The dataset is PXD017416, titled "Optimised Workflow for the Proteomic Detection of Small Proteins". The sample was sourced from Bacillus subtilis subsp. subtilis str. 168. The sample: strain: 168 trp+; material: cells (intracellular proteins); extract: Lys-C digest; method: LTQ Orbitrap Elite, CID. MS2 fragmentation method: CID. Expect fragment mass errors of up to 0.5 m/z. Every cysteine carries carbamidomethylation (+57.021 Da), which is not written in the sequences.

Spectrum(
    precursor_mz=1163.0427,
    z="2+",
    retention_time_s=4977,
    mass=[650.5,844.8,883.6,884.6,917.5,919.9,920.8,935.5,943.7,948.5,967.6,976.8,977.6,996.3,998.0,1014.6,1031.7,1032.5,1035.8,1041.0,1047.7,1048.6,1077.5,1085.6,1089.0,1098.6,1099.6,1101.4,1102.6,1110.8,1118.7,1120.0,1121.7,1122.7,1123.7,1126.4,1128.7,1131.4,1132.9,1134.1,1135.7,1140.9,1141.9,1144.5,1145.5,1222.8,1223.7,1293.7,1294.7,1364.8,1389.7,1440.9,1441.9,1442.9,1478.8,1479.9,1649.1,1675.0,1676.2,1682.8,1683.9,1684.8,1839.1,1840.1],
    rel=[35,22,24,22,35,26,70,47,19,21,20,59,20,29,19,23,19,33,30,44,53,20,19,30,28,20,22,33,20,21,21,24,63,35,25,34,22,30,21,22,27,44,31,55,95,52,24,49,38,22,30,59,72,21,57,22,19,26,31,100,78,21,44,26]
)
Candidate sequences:
1. NEEIGVGFNAATGEWVNM(+15.99)IEK selected as M+1 (90%)
Theoretical neutral mass: 2323.0791 Da | Bond coverage: 11 of 20 | Protein match: Chaperonin GroEL (groEL, P28598) | Location: 468-488 | Precursor neutral mass: 2324.071 Da (M+1 peak)
Interpreted peaks: y15 at 1682.8 | y15 isotope at 1683.9 | y9 at 1121.7 | y18++ at 976.8 | y13 at 1478.8 | y10 at 1222.8 | y11 at 1293.7 | y7 at 935.5 | y17 at 1839.1 | y19++ at 1041.0 | y11 isotope at 1294.7 | y9 isotope at 1122.7 | y5 at 650.5 | b11-NH3 at 1085.6 | b14 at 1389.7 | b16 at 1675.0 | y17 isotope at 1840.1 | y10 isotope at 1223.7 | b10-NH3 at 1014.6 | y12 at 1364.8 | y13 isotope at 1479.9 | y18-H2O++ at 967.6 | b10 at 1031.7